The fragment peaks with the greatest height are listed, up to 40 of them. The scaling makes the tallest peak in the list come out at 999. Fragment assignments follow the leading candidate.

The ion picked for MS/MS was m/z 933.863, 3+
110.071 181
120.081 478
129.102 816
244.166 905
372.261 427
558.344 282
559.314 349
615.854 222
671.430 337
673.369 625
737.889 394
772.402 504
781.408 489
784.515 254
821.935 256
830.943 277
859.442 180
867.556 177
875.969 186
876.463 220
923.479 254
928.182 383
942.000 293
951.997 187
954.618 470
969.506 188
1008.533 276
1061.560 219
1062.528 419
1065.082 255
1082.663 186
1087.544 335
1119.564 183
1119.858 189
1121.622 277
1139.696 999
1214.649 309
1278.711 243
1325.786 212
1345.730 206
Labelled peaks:
244.166,y2
372.261,y3
558.344,y4
671.430,y5
784.515,y6
954.618,y8
1082.663,y9
1139.696,y10
1325.786,y12
867.556,b8
559.314,b10^2
615.854,b11^2
1345.730,b12
673.369,b12^2
737.889,b13^2
781.408,b14^2
830.943,b15^2
859.442,b16^2
923.479,b17^2
951.997,b18^2
1008.533,b19^2
1065.082,b20^2
1121.622,b21^2
1214.649,b22^2
1278.711,b23^2
129.102,y1-H2O
772.402,b14-H2O^2
821.935,b15-H2O^2
928.182,p-NH3^3
120.081,F immonium
Best hit: KLGRELGLFCIDESVGQGLILWKPK (0.99)
Chemical formula: C129H211N33O34S
Intensity explained: 82%
Backbone bonds with an ion: 15 of 24
Species: Akkermansia muciniphila
Neutral mass: 2798.567 Da
Stretches of unproven order: K1-L8, F9-C10, P24-K25

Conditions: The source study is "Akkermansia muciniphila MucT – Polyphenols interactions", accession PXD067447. Sample from Akkermansia muciniphila ATCC BAA-835. Sample conditions: strain: MucT (ATCC BAA-835); material: cells; medium: basal medium; treatment: vehicle control; time: 12 h. Protein cleavage by trypsin. Instrument: Orbitrap Exploris 480 (fragmentation by HCD).